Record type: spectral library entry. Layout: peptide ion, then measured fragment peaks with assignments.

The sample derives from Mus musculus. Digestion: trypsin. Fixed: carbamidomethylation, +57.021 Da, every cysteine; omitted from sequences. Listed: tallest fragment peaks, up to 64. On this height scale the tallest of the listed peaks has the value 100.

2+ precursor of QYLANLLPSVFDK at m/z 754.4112
MZ=196.112|INT=1
MZ=275.100|INT=5 "b2-NH3"
MZ=277.151|INT=3
MZ=388.182|INT=6 "b3-NH3"
MZ=405.206|INT=4 "b3"
MZ=409.212|INT=6 "y3"
MZ=410.207|INT=7
MZ=416.240|INT=10
MZ=458.228|INT=7
MZ=459.210|INT=6
MZ=459.227|INT=13 "b4-NH3"
MZ=461.093|INT=2
MZ=473.274|INT=3
MZ=516.310|INT=3
MZ=526.306|INT=5
MZ=543.797|INT=7 "y10-NH3++"
MZ=545.272|INT=5
MZ=546.242|INT=14
MZ=572.291|INT=10 "b5-H2O"
MZ=590.287|INT=4 "b5"
MZ=592.657|INT=7
MZ=594.365|INT=3
MZ=594.827|INT=1
MZ=621.676|INT=4
MZ=664.745|INT=6
MZ=685.364|INT=2 "b6-H2O"
MZ=686.349|INT=42 "b6-NH3"
MZ=688.353|INT=6
MZ=692.361|INT=100 "y6"
MZ=693.222|INT=2
MZ=693.255|INT=1
MZ=693.922|INT=4
MZ=695.378|INT=4
MZ=736.894|INT=10
MZ=736.915|INT=8
MZ=739.662|INT=3
MZ=743.654|INT=2
MZ=745.402|INT=25 "precursor-H2O++"
MZ=749.100|INT=2
MZ=781.427|INT=2
MZ=798.455|INT=6 "b7-H2O"
MZ=799.264|INT=3
MZ=799.440|INT=9 "b7-NH3"
MZ=805.443|INT=54 "y7"
MZ=805.487|INT=6
MZ=806.651|INT=4
MZ=816.466|INT=2 "b7"
MZ=817.454|INT=4
MZ=873.941|INT=2
MZ=918.491|INT=16
MZ=918.530|INT=17 "y8"
MZ=1032.571|INT=8 "y9"
MZ=1033.587|INT=4
MZ=1048.575|INT=7
MZ=1103.573|INT=3
MZ=1103.619|INT=5 "y10"
MZ=1104.591|INT=7
MZ=1216.692|INT=6 "y11"
Estimated confidence: 99%

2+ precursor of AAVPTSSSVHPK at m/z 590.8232
MZ=244.165|INT=7 "y2"
MZ=298.174|INT=3 "internal-VPT"
MZ=315.166|INT=2
MZ=337.147|INT=3
MZ=355.159|INT=4
MZ=381.230|INT=2 "y3"
MZ=382.224|INT=3
MZ=382.297|INT=2
MZ=411.202|INT=3
MZ=417.182|INT=4
MZ=460.543|INT=2
MZ=464.281|INT=1
MZ=469.678|INT=3
MZ=478.737|INT=1
MZ=498.233|INT=4
MZ=505.236|INT=2
MZ=519.784|INT=7 "y10++"
MZ=524.245|INT=2
MZ=549.303|INT=3
MZ=559.271|INT=3 "internal-PTSSSV"
MZ=567.323|INT=16 "y5"
MZ=568.544|INT=1
MZ=580.255|INT=3
MZ=581.266|INT=4
MZ=599.276|INT=10
MZ=612.285|INT=4
MZ=654.356|INT=1 "y6"
MZ=655.349|INT=3
MZ=659.356|INT=2
MZ=666.325|INT=2
MZ=668.331|INT=6
MZ=668.528|INT=2
MZ=678.293|INT=2
MZ=678.320|INT=6
MZ=696.329|INT=23
MZ=704.375|INT=2
MZ=723.381|INT=6 "y7-H2O"
MZ=725.375|INT=3
MZ=741.383|INT=31 "y7"
MZ=789.386|INT=3
MZ=793.365|INT=2
MZ=824.427|INT=6 "y8-H2O"
MZ=834.397|INT=3
MZ=837.016|INT=1
MZ=842.433|INT=39 "y8"
MZ=843.084|INT=2
MZ=844.875|INT=2
MZ=845.175|INT=2
MZ=852.405|INT=2
MZ=853.396|INT=2
MZ=853.424|INT=2
MZ=921.474|INT=8 "y9-H2O"
MZ=939.479|INT=100 "y9"
MZ=939.504|INT=19
MZ=940.535|INT=1
MZ=941.193|INT=1
MZ=942.504|INT=1
MZ=943.349|INT=1
MZ=948.431|INT=2
MZ=953.485|INT=9
Estimated confidence: 99%

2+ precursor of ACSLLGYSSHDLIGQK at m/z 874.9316
MZ=303.910|INT=3
MZ=332.181|INT=7
MZ=332.191|INT=6 "y3"
MZ=368.234|INT=5
MZ=369.181|INT=2
MZ=372.184|INT=3
MZ=400.254|INT=4
MZ=414.174|INT=4 "b4-H2O"
MZ=432.186|INT=3 "b4"
MZ=432.199|INT=3
MZ=507.298|INT=4
MZ=540.242|INT=3
MZ=550.242|INT=6
MZ=577.346|INT=4
MZ=602.303|INT=5 "b6"
MZ=631.286|INT=3
MZ=658.651|INT=3
MZ=662.347|INT=4
MZ=688.336|INT=4
MZ=695.845|INT=5
MZ=702.634|INT=4
MZ=706.301|INT=3
MZ=711.350|INT=4
MZ=716.388|INT=3
MZ=748.355|INT=3
MZ=759.409|INT=4 "y14++"
MZ=759.901|INT=6
MZ=760.323|INT=9
MZ=766.345|INT=4
MZ=780.693|INT=3
MZ=810.450|INT=3 "y7"
MZ=821.878|INT=3
MZ=857.914|INT=4
MZ=866.418|INT=4 "precursor-NH3++"
MZ=870.374|INT=2
MZ=880.736|INT=1
MZ=881.836|INT=2
MZ=967.498|INT=2 "y9-NH3"
MZ=984.515|INT=21 "y9"
MZ=988.150|INT=2
MZ=988.485|INT=4
MZ=1002.470|INT=4
MZ=1040.479|INT=4
MZ=1076.468|INT=4 "b10"
MZ=1147.530|INT=5
MZ=1147.708|INT=5
MZ=1156.471|INT=3
MZ=1204.591|INT=27 "y11"
MZ=1318.651|INT=2
MZ=1324.664|INT=1
MZ=1417.699|INT=2 "b13"
MZ=1491.741|INT=4
MZ=1748.855|INT=100
Estimated confidence: 99%